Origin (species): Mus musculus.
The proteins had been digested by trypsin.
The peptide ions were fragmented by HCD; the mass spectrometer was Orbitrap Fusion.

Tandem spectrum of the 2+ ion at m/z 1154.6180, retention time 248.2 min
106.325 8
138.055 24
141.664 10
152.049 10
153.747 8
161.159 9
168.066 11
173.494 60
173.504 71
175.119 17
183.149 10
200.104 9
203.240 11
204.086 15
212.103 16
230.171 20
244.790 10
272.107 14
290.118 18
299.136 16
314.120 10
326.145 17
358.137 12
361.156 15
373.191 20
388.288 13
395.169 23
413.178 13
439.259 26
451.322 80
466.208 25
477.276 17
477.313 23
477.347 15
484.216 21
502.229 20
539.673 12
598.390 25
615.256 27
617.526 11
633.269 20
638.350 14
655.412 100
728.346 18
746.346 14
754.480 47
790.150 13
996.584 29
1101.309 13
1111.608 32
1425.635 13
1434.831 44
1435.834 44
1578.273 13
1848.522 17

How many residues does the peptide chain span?
Number of residues: 20.

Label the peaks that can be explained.
451.322 -> y1, 598.390 -> y2, 655.412 -> y3, 754.480 -> y4, 996.584 -> y6, 1111.608 -> y7, 1434.831 -> y10, 502.229 -> b7, 633.269 -> b8, 746.346 -> b9, 326.145 -> b5-H2O, 413.178 -> b6-H2O, 484.216 -> b7-H2O, 615.256 -> b8-H2O, 728.346 -> b9-H2O, 272.107 -> internal SAM-H2O, 290.118 -> internal SAM, 358.137 -> internal DNQ, 361.156 -> internal ASAM, 373.191 -> internal MLQ, 439.259 -> internal PLLD, 1435.834 -> y10 isotope

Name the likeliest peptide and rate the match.
AGGSASAMLQPLLDNQVGFK[+304.2071]
How sure: 0.99

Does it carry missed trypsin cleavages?
No, none.

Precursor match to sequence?
Calculated m/z: 1154.6182; error: -0.1 ppm.